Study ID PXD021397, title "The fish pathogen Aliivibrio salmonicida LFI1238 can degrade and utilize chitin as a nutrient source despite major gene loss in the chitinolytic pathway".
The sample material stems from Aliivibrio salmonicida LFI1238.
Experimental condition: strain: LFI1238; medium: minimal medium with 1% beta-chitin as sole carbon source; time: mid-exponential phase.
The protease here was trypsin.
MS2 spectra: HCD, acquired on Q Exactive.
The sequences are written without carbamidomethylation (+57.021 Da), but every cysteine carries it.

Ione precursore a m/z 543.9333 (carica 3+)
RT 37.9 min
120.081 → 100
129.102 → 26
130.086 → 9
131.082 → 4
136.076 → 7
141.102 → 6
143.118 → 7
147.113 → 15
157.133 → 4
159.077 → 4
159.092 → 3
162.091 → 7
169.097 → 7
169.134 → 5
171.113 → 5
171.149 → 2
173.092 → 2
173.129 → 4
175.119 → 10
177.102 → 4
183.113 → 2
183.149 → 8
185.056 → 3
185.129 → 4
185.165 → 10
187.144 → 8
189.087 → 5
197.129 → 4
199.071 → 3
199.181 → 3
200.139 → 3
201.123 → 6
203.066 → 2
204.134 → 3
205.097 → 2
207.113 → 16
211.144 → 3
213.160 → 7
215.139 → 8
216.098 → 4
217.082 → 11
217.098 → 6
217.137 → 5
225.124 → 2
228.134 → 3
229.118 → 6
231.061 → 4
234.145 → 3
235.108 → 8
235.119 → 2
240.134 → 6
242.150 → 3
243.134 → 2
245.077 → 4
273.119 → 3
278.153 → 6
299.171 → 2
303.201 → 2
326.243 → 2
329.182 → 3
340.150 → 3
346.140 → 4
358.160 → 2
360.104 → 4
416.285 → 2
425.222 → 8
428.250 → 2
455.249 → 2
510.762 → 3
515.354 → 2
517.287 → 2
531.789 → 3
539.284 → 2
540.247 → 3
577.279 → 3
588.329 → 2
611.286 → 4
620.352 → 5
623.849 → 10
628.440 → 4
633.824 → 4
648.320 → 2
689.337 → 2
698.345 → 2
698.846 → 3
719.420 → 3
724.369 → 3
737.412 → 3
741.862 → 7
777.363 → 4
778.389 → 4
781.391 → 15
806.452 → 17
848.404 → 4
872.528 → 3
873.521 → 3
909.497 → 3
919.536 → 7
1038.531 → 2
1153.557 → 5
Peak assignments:
m/z 147.113: y1 +K
m/z 278.153: y2 +M
m/z 425.222: y3 +F
m/z 540.247: y4 +D
m/z 611.286: y5 +A
m/z 724.369: y6 +L
m/z 781.391: y7 +G
m/z 455.249: y8(2+) +K
m/z 1038.531: y9 +E
m/z 1153.557: y10 +D
m/z 577.279: y10(2+)
m/z 633.824: y11(2+) +I
m/z 698.345: y12(2+) +E
m/z 741.862: y13(2+) +S
m/z 235.108: b2 +FS
m/z 129.102: y1-H2O
m/z 130.086: y1-NH3
m/z 510.762: y9-H2O(2+)
m/z 689.337: y12-H2O(2+)
m/z 217.098: b2-H2O
m/z 346.140: b3-H2O
m/z 207.113: a2
m/z 242.150: int(GLA)
m/z 340.150: int(EID-H2O)
m/z 358.160: int(EID)
m/z 428.250: int(EKGL)
m/z 120.081: Imm-F
m/z 698.846: y12(2+)+i
Plausible peptides: {"FSEIDEKGLADFMK": "firm, 99%"}
Theoretical neutral mass: 1628.7756 Da; Error: +1.5 ppm; Explained intensity: 45%; Backbone bonds with an ion: 13 of 13; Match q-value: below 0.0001; From protein: GAF domain-containing protein (VSAL_I1542, B6ELC4); Location: 131-144; Observed mass: 1628.778 Da
Likely co-fragmented peptide: APISVANFIR/2 at m/z 544.32, with b2 169.097, y1 175.119, y5 620.352, y6 719.420, y7 806.452, y8 919.536